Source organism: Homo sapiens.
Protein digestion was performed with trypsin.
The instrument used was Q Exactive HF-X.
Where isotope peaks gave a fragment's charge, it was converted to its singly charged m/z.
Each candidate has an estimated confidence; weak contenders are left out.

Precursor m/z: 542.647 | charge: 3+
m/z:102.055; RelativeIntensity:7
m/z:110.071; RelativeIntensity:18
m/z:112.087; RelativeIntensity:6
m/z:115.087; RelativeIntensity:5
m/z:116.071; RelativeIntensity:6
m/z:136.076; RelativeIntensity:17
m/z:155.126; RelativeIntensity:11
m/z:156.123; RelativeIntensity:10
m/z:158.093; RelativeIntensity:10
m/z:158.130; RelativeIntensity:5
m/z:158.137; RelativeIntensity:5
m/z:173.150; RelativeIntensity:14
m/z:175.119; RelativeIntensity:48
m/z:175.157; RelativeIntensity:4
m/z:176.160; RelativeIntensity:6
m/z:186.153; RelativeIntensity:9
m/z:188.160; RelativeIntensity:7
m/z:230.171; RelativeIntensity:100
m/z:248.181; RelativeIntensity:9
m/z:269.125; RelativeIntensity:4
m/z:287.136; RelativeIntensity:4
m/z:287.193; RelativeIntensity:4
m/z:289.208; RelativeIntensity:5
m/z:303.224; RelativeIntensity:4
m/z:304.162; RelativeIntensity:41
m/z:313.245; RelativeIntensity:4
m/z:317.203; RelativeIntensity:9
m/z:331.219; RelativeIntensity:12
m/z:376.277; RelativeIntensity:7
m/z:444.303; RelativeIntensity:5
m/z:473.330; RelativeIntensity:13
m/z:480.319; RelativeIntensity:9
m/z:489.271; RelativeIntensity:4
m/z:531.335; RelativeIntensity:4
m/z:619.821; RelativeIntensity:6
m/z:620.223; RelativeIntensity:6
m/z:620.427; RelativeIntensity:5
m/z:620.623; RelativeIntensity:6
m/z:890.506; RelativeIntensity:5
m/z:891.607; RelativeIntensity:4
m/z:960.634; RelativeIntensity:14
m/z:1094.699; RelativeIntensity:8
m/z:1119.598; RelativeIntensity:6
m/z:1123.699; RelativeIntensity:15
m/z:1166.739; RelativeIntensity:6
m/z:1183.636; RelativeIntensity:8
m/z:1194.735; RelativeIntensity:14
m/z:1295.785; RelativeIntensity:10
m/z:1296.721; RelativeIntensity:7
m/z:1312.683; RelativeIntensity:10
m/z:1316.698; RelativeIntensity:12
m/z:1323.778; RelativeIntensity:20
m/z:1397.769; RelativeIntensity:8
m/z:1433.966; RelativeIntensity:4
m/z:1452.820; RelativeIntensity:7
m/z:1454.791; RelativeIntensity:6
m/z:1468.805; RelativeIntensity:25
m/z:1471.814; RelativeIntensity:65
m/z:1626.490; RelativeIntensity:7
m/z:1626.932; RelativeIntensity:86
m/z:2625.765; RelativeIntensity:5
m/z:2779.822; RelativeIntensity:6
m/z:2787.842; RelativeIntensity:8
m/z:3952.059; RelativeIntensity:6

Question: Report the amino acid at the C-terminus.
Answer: Arginine (R)

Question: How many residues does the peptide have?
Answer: The peptide is 10 residues long.

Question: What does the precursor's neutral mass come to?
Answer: Computed: 1624.919 Da. Method: (m/z − 1.00728) × 3.

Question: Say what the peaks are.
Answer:
y1 +R 175.119
y2 +E 304.162
b1 +[TMT6plex]-T 331.219
b2 +I 444.303
b3 +S 531.335
b5 2+ +AK[TMT6plex] 480.319
y1-NH3 158.093
y2-NH3 287.136
a1 303.224
imm. E 102.055
imm. R-NH3 112.087
imm. Y 136.076
tag ion 230.171

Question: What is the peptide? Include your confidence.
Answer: [TMT6plex]-TISAK[TMT6plex]YAEER (prob. 99%)

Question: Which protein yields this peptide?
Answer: Myosin-9 (MYH9, P35579), residues 1455 to 1464.